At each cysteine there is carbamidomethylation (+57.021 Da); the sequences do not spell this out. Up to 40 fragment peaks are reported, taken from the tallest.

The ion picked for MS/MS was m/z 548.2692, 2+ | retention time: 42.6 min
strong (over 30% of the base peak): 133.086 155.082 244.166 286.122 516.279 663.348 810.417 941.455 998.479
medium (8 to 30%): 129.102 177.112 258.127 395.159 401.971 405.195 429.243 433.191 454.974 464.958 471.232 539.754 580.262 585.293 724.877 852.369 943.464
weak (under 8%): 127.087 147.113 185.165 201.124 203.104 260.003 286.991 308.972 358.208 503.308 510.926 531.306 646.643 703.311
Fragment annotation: 127.087 [a2]; 129.102 [y1-H2O]; 147.113 [y1]; 155.082 [b2]; 244.166 [y2]; 258.127 [a3]; 286.122 [b3]; 358.208 [y3]; 405.195 [a4]; 429.243 [y4]; 433.191 [b4]; 471.232 [y8²⁺]; 516.279 [y5]; 539.754 [parent-NH3²⁺]; 580.262 [b5]; 663.348 [y6]; 810.417 [y7]; 852.369 [b8]; 941.455 [y8]; 998.479 [y9]
Proposed sequence: PGMFFSANPK
Probability: 99%
Next best: none in contention
Formula: C51H74N12O13S | Explained intensity: 76% | Bond coverage: 9 of 9 | Organism: Homo sapiens | Stretches of unproven order: none

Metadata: Organism(s): Homo sapiens. How were the ions fragmented? By HCD.